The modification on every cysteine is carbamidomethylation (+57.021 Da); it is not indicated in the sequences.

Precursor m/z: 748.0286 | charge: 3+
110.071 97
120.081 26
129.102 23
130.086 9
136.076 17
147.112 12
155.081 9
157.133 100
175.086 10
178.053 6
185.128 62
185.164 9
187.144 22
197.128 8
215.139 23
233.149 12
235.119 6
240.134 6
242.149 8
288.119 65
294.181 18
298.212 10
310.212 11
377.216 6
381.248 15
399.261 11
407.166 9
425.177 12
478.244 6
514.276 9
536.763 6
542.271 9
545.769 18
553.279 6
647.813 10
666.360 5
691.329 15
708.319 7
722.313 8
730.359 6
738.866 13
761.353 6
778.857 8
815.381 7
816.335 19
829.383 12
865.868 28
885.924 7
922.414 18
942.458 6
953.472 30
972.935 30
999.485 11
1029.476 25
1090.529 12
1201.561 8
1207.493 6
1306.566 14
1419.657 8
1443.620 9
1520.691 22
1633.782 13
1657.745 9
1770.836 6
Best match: AILTLVNNDDRDSYNLHPGD
Probability correct: 0.90
Elemental formula: C95H148N28O35
Monoisotopic mass: 2241.0662 Da
Precursor error: -1.0 ppm
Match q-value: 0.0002
Specificity: one end was not made by the enzyme
Order taken from the database: A1-I2, N7-L16, P18-D20
Identified fragments: imm. H = 110.071, imm. Y = 136.076, internal PG = 155.081, a2 = 157.133, b2 = 185.128, internal LT-28 = 187.144, internal LT-18 = 197.128, internal LT = 215.139, internal HP = 235.119, y3 = 288.119, b3 = 298.212, b4-18 = 381.248, b4 = 399.261, y4-18 = 407.166, y4 = 425.177, y14^2 = 816.335, y15^2 = 865.868, y16^2 = 922.414, y17^2 = 972.935, y18^2 = 1029.476

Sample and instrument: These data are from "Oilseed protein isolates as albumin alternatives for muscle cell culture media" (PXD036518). Sample details: organism: Glycine max; material: soybean protein isolate; extract: alkaline extraction, acid precipitation, soluble at pH 7.2, ultrafiltration 3 kDa. Digest: trypsin. Mass spectrometer Orbitrap Exploris 480, fragmentation HCD.